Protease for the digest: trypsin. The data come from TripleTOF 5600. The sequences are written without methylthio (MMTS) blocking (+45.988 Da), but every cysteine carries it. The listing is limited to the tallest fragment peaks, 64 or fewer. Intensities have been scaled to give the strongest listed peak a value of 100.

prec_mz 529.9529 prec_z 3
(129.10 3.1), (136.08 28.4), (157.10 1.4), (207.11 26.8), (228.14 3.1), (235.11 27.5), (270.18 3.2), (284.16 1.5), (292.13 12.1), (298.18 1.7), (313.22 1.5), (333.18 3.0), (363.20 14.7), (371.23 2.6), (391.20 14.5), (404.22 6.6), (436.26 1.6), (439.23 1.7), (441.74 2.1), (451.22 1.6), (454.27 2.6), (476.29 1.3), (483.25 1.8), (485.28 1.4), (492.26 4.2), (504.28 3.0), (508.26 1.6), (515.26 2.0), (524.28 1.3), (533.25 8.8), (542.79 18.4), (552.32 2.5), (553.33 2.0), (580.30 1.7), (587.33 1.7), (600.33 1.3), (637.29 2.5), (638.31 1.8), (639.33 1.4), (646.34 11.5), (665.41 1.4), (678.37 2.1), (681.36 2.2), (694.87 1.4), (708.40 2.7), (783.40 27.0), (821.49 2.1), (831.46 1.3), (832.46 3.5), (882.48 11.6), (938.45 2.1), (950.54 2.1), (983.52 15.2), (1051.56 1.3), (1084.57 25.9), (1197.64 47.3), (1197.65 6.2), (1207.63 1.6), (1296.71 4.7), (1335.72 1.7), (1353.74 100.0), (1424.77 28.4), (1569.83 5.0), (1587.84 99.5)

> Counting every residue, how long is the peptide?
The peptide is 15 residues long.

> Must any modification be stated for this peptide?
No, none to report.

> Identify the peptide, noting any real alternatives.
YAGVITTVHIEAGEK
Conf.: 99%
Close rivals: nothing close

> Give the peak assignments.
y1-H2O = 129.10; imm. Y = 136.08; int GV = 157.10; a2 = 207.11; int AGV = 228.14; b2 = 235.11; int GVI = 270.18; b3 = 292.13; y3 = 333.18; a4 = 363.20; int GVIT = 371.23; b4 = 391.20; y4 = 404.22; int TTVH = 439.23; y8²⁺ = 441.74; a5 = 476.29; y9-H2O²⁺ = 483.25; y9²⁺ = 492.26; b5 = 504.28; y5-H2O = 515.26; prec-NH3³⁺ = 524.28; y5 = 533.25; y10²⁺ = 542.79; b6-H2O = 587.33; y6 = 646.34; y7 = 783.40; y8 = 882.48; y9 = 983.52; y10 = 1084.57; y11 = 1197.64; y12 = 1296.71; y13-H2O = 1335.72; y13 = 1353.74; y14 = 1424.77; prec = 1587.84

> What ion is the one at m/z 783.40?
Peak at m/z 783.40, assigned y7: the last 7 residues (HIEAGEK), charge 1+.

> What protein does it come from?
Dihydrolipoamide acetyltransferase component of pyruvate dehydrogenase complex (Tb05.45E22.630, Q57Z16), residues 77 to 91.